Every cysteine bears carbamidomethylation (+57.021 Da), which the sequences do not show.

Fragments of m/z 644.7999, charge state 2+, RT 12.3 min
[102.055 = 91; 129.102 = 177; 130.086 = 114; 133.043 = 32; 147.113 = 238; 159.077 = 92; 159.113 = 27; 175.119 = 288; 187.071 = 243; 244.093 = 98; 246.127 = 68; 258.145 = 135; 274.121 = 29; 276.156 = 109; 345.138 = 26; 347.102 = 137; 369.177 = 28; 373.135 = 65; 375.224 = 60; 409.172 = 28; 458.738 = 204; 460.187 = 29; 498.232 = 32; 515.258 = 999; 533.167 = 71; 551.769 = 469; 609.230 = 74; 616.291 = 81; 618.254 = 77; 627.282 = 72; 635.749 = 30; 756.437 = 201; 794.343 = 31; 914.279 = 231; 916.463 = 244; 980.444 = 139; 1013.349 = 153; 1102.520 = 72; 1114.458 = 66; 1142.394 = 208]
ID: GEGECIKPQDR, 99%
Modified residues: only the fixed ones | Formula: C51H85N17O20S | Precursor error: -1.9 ppm | Backbone bonds with an ion: 7 of 10 | Protein: Uncharacterized protein (NEZAVI_LOCUS12513, A0A9P0HL59) | Measured neutral mass: 1287.585 Da | Order taken from the database: I6-K7, P8-D10
Fragment matches:
515.26: y4
551.77: y9^2
175.12: y1
916.46: y7
187.07: b2
458.74: y7^2
756.44: y6
347.10: int. GEC
244.09: b3
159.08: a2
102.06: immonium E
616.29: y10^2
533.17: b5
246.13: int. CI-28
373.14: b4
498.23: y4-17
133.04: immonium C(cam)
274.12: int. CI
460.19: int. GECI
345.14: a4

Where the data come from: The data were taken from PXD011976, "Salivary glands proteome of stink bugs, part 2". The sample analysed here came from Nezara viridula. Peptides were generated by digestion with trypsin. The mass spectrometer was Q Exactive Plus.